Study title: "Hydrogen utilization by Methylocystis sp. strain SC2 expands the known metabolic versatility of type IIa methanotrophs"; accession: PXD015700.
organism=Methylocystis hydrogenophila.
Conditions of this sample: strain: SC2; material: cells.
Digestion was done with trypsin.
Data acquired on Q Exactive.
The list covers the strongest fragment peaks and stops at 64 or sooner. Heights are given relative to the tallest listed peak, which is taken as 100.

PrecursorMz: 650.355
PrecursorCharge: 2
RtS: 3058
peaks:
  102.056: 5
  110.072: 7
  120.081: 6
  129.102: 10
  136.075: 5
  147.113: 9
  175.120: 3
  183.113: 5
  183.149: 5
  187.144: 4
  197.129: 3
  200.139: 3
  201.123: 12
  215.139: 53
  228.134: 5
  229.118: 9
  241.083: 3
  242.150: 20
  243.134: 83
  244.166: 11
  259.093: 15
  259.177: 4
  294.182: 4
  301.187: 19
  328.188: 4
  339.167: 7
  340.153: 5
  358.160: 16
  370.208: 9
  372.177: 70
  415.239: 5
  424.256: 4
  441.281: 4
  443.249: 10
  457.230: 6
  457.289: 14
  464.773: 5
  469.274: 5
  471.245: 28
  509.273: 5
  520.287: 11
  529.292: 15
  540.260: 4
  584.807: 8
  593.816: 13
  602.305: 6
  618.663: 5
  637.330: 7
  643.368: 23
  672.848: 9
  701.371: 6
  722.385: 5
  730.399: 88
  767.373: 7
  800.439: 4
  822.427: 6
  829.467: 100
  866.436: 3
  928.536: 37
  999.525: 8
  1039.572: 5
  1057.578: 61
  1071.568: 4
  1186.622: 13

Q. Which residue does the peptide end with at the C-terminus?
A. Residue: lysine (K).

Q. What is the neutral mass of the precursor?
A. The value is 1298.695 Da, the product of (m/z − 1.00728) and 2.

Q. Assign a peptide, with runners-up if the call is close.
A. IEEVVSWRPGK
Certainty: 0.99

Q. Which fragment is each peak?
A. 147.113 -> y1, 301.187 -> y3, 457.289 -> y4, 643.368 -> y5, 730.399 -> y6, 829.467 -> y7, 415.239 -> y7 2+, 928.536 -> y8, 464.773 -> y8 2+, 1057.578 -> y9, 529.292 -> y9 2+, 1186.622 -> y10, 593.816 -> y10 2+, 243.134 -> b2, 372.177 -> b3, 471.245 -> b4, 999.525 -> b8, 129.102 -> y1-H2O, 1039.572 -> y9-H2O, 520.287 -> y9-H2O 2+, 584.807 -> y10-H2O 2+, 215.139 -> a2, 443.249 -> a4, 201.123 -> internal EV-CO, 229.118 -> internal EV, 241.083 -> internal EE-H2O, 259.093 -> internal EE, 328.188 -> internal EVV, 340.153 -> internal EEV-H2O, 358.160 -> internal EEV, 457.230 -> internal EEVV, 102.056 -> imm E

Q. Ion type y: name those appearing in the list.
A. y1, y3, y4, y5, y6, y7, y8, y9 and y10.